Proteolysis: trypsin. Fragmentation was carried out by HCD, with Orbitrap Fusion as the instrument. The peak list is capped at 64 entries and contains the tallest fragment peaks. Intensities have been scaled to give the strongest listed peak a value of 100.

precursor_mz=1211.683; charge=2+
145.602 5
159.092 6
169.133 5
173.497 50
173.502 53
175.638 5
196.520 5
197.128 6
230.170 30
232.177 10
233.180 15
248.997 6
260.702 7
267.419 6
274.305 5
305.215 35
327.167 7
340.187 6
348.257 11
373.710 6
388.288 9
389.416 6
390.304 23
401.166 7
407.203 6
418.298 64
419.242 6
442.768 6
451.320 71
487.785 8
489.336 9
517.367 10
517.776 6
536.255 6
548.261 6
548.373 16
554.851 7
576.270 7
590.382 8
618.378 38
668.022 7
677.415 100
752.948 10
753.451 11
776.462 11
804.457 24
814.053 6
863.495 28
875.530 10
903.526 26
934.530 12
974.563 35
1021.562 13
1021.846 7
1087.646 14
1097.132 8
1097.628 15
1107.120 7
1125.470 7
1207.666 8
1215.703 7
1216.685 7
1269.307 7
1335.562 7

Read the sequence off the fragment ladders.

The uncharged mass of the precursor at m/z 1211.683 (2+) is 2421.351 Da.

y ladder from the C-terminus, baseline water + proton = 19.018:
y1 451.320: +432.302 = K(+304.21)
y3 677.415: +226.095 = perhaps E + P (order unknown)
y4 863.495: +186.080 = W
y5 934.530: +71.035 = A
y6 1021.562: +87.032 = S
y8 1207.666: +186.104 = perhaps S + V (order unknown)
Remainder from the last y ion to MH+: 1214.69 = residues left unassigned

b-ion ladder, read starting at the N-terminus, from a single proton (1.007):
b1 418.298: +417.291 = L/I with the terminal +304.21
b2 489.336: +71.038 = A
b3 618.378: +129.042 = E
b4 804.457: +186.079 = W
b5 903.526: +99.069 = V
b6 974.563: +71.037 = A
b7 1087.646: +113.083 = L/I
b8 1215.703: +128.057 = Q

Reading, N- to C-terminus: [TMTpro]-LAEWVALQ(186.104 Da)SAW(226.095 Da)K[TMTpro] (unresolved stretches are given as masses). Read L as L or I.

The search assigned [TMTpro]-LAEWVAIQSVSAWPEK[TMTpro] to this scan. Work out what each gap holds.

186.104 = SV (calculated 186.100)
226.095 = PE (calculated 226.095)
The whole peptide comes to 2421.355 Da, against 2421.351 measured.

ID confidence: 0.99
Ions assigned: {"imm(W)": 159.092, "intact tag": 305.215, "a1": 390.304, "b1": 418.298, "y1": 451.320, "b2": 489.336, "a3": 590.382, "b3": 618.378, "y3": 677.415, "a4": 776.462, "b4": 804.457, "y4": 863.495, "a5": 875.530, "b5": 903.526, "y5": 934.530, "b6": 974.563, "y6": 1021.562, "b7": 1087.646, "y8": 1207.666, "b8": 1215.703}